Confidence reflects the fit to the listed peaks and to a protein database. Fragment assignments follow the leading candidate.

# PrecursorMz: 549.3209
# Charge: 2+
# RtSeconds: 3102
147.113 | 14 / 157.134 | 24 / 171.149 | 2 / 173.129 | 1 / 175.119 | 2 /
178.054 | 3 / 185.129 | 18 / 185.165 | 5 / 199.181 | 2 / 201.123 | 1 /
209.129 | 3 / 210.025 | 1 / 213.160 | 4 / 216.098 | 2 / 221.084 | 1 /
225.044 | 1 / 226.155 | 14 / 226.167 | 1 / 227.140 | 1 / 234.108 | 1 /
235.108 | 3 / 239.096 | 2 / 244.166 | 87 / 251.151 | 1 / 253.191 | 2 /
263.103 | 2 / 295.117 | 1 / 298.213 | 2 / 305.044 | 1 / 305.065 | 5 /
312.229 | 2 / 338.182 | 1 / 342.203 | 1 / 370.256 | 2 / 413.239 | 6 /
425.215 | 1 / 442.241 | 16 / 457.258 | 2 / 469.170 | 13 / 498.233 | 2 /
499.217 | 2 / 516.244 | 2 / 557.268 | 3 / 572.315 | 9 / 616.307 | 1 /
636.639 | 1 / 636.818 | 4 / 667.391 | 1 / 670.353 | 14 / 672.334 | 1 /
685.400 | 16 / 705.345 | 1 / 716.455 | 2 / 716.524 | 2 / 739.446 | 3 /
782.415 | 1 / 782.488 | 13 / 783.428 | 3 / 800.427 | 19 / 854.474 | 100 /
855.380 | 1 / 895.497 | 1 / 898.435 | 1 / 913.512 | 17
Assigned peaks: 147.113 (y1+ +K), 244.166 (y2+ +P), 572.315 (y5+ +GRD), 685.400 (y6+ +I), 800.427 (y7+ +D), 913.512 (y8+ +L), 457.258 (y8++), 185.129 (b2+ +AL), 298.213 (b3+ +L), 413.239 (b4+ +D), 739.446 (b7+ +IGR), 854.474 (b8+ +D), 226.155 (y2-H2O+), 227.140 (y2-NH3+), 667.391 (y6-H2O+), 782.415 (y7-H2O+), 895.497 (y8-H2O+), 157.134 (a2+), 342.203 (int(LLD)), 442.241 (int(DIGR))
Potential peptides: {"ALLDIGRDPK": "99%"}
Modified residues: none
Monoisotopic mass: 1096.6241 Da
Explained intensity: 75%
Bonds covered: 7 of 9
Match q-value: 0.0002
Order not shown by the fragments: A1-L2, G6-R7

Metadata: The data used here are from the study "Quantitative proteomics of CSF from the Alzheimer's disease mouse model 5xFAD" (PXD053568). Species of origin: Mus musculus. Protease used: trypsin. Mass spectrometer Q Exactive HF, fragmentation HCD.